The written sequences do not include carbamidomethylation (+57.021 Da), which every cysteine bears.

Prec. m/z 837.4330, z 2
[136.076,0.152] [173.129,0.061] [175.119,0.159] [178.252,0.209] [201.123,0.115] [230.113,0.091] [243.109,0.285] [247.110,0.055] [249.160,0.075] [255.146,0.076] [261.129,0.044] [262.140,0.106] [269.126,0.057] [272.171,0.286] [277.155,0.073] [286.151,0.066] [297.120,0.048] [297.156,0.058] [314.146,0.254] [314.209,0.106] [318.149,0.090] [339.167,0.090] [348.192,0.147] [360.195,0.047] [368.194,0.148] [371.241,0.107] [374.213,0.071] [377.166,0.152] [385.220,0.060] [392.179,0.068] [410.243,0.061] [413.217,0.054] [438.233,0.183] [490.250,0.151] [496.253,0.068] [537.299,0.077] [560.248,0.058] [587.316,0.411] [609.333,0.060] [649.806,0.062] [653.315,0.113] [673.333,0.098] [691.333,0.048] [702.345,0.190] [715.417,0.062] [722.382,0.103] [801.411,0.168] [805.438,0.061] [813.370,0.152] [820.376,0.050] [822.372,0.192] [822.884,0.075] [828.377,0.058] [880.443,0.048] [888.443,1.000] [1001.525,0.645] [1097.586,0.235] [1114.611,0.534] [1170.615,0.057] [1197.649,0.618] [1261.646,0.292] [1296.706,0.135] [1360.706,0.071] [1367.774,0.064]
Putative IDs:
#1 GGQAVM(+15.99)LISVDSEVPR [confident]
Calculated mass: 1672.8454 Da
Cleavages seen: 12 of 15
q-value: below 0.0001
Measured neutral mass: 1672.851 Da
Order taken from the database: G1-Q3, S12-E13
Ion assignments: y1 = 175.119, y2 = 272.171, y3 = 371.241, y5 = 587.316, y6 = 702.345, y7 = 801.411, y8 = 888.443, y9 = 1001.525, y10 = 1114.611, y11 = 1261.646, y12 = 1360.706, b3 = 243.109, b4 = 314.146, b5 = 413.217, b6 = 560.248, b7 = 673.333, y2-NH3 = 255.146, y10-NH3 = 1097.586, y11-CH4SO = 1197.649, b4-NH3 = 297.120, b6-CH4SO = 496.253, b7-CH4SO = 609.333, a4 = 286.151, a5 = 385.220, internal IS-CO = 173.129, internal IS = 201.123, internal VM(+15.99) = 247.110, internal M(+15.99)L = 261.129, internal LIS = 314.209, internal AVM(+15.99) = 318.149, internal VM(+15.99)L = 360.195, internal M(+15.99)LI = 374.213

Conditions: Source species: Moorella thermoacetica ATCC 39073. Proteins extracted with 1% SDS and 8 M urea, sonicated, trypsin digested, C18 spin column cleanup; EASY-nano-LC 1200 coupled to Orbitrap Fusion Lumos, DDA, label-free. Conditions of this sample: strain: ATCC 39073. For digestion, trypsin was used. Measured on Orbitrap Fusion Lumos (HCD).